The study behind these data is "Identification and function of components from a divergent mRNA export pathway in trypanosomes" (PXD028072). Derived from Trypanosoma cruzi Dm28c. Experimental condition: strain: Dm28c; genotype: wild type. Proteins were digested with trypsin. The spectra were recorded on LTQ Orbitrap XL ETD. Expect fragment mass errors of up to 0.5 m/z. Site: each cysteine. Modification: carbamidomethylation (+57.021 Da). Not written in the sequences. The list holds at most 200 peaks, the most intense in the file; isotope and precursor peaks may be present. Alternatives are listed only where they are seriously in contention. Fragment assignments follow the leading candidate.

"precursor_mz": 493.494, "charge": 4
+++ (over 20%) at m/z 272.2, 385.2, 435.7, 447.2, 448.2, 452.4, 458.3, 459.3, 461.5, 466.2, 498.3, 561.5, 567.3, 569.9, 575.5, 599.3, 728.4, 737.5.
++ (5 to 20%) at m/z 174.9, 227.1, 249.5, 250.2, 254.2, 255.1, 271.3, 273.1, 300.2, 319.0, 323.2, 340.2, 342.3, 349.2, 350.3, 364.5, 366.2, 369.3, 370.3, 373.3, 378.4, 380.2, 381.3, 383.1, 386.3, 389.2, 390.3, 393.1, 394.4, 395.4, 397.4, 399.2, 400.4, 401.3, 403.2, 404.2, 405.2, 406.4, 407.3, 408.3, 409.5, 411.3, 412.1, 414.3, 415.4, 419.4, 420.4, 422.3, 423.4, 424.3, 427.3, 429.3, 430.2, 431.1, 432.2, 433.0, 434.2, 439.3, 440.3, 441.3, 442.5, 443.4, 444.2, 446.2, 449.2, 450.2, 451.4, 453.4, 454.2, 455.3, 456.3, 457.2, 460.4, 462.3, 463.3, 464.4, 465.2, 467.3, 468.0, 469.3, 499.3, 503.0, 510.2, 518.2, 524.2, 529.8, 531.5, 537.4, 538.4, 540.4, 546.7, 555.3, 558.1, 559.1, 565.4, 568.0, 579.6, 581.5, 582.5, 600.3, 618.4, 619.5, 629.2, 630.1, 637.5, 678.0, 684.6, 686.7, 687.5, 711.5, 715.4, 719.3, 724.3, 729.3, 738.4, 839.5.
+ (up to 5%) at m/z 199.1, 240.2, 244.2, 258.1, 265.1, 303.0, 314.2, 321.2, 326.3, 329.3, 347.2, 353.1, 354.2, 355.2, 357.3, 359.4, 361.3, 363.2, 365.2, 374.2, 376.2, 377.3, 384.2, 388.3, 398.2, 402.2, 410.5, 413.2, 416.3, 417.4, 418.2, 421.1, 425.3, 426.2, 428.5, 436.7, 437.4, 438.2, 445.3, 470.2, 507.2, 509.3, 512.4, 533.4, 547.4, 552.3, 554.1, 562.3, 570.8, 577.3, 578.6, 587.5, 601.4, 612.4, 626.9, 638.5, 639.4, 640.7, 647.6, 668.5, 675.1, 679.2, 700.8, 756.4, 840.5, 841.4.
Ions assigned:
272.2 → y2 +PR
401.3 → y3 +E
498.3 → y4 +P
385.2 → b3 +LRD
728.4 → b6 +VDE
446.2 → b7²⁺ +Y
510.2 → b8²⁺ +K
737.5 → b12²⁺
567.3 → b14³⁺ +PE
466.2 → b4-H2O
458.3 → y11³⁺ or b11³⁺
599.3 → y5 or b5
386.3 → b3+i
499.3 → y4+i
729.3 → b6+i
Best match: LRDVDEYKHTDTPEPR
Confidence: 0.99
Could also be: none found
Mods: none
Monoisotopic mass: 1969.9494 Da
Species: Trypanosoma cruzi
Measured neutral mass: 1969.947 Da